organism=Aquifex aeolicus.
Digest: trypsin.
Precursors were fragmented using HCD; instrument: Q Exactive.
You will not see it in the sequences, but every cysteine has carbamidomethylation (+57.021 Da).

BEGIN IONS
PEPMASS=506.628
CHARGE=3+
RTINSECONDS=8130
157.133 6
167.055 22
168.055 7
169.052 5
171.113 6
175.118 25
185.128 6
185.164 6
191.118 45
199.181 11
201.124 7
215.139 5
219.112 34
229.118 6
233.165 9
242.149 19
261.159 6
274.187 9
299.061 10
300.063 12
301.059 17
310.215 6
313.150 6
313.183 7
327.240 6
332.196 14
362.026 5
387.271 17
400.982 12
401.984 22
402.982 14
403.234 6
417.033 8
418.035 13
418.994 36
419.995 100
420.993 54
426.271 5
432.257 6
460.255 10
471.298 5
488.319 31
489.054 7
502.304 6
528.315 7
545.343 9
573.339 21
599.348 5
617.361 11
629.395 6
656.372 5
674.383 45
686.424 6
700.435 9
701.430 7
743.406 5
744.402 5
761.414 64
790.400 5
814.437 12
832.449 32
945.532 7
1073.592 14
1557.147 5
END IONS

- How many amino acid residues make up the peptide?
  Number of residues: 15.

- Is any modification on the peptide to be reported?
  No.

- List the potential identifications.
  AFILGALASGETLVR [99%]

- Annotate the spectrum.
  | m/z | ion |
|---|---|
| 175.12 | y1 |
| 274.19 | y2 |
| 387.27 | y3 |
| 488.32 | y4 |
| 617.36 | y5 |
| 674.38 | y6 |
| 761.41 | y7 |
| 832.45 | y8 |
| 945.53 | y9 |
| 1073.59 | y11 |
| 219.11 | b2 |
| 332.20 | b3 |
| 502.30 | b5 |
| 573.34 | b6 |
| 686.42 | b7 |
| 471.30 | y4-NH3 |
| 599.35 | y5-H2O |
| 656.37 | y6-H2O |
| 743.41 | y7-H2O |
| 814.44 | y8-H2O |
| 191.12 | a2 |
| 545.34 | a6 |
| 157.13 | AL-CO internal |
| 171.11 | LG internal |
| 185.13 | AL internal |
| 215.14 | TL internal |
| 233.17 | FI-CO internal |
| 242.15 | LGA internal |
| 261.16 | FI internal |

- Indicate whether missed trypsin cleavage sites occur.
  No missed sites.